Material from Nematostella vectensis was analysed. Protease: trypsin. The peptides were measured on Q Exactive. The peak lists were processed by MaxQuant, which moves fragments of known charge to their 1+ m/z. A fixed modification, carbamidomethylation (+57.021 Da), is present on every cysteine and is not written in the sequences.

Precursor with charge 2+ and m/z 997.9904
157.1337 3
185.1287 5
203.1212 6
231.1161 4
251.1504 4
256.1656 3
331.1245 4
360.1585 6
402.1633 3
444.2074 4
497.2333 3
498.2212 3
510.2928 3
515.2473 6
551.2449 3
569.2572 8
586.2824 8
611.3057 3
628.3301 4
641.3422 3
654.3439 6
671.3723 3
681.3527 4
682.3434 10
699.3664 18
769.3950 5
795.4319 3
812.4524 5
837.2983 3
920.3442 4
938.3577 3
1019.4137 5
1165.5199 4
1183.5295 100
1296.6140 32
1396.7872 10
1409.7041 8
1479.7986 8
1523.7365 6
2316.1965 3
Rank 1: ALASENIIPSDDQMYTVK
Confidence: firm
Chemical formula: C86H139N21O31S | Monoisotopic mass: 1993.9667 Da | Precursor error: -0.2 ppm | Explained intensity: 73% | Bonds covered: 8 of 17 | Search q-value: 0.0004 | Measured neutral mass: 1993.966 Da | Order not fixed by the main ion series: A1-L2, S4-E5, P9-D12, Q13-M14, Y15-K18
Peak labels:
a2 157.1337
b2 185.1287
b3 256.1656
SEN internal 331.1245
ASEN internal 402.1633
SENI internal 444.2074
y4 510.2928
b6-NH3 569.2572
b6 586.2824
a7 671.3723
b7-H2O 681.3527
b7-NH3 682.3434
b7 699.3664
y6 769.3950
b8-NH3 795.4319
b8 812.4524
y10-H2O 1165.5199
y10 1183.5295
y11 1296.6140
y12 1409.7041
y13 1523.7365